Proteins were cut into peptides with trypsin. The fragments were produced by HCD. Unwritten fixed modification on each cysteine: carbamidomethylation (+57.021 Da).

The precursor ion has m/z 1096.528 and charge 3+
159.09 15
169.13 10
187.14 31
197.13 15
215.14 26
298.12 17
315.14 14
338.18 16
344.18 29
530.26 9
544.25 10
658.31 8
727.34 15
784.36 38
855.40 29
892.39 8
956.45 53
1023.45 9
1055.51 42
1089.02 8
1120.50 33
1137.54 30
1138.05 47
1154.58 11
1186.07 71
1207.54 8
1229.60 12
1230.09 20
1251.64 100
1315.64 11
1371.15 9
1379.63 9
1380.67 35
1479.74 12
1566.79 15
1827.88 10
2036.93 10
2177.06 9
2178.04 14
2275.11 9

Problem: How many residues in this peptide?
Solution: It contains 29 residues.

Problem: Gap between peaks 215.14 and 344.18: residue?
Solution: They sit 129.04 apart, and that matches glutamate (E) (residue mass 129.04).

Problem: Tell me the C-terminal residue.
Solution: Arginine (R)

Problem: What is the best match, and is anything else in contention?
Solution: TLEWQTASPPPHDNFSVEPVVTAGPYEYR [0.99]

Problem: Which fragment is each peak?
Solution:
immonium W 159.09
a2 187.14
b2-H2O 197.13
b2 215.14
int WQ 315.14
y2 338.18
b3 344.18
b4 530.26
int PPPHD 544.25
y5 727.34
y6 784.36
y7 855.40
y8 956.45
y9 1055.51
y19^2+ 1089.02
y20^2+ 1137.54
y20^2+ isotope 1138.05
y10 1154.58
y21^2+ 1186.07
y11 1251.64
y25-NH3^2+ 1371.15
y12 1380.67
y13 1479.74
y14 1566.79
y16 1827.88
b18 2036.93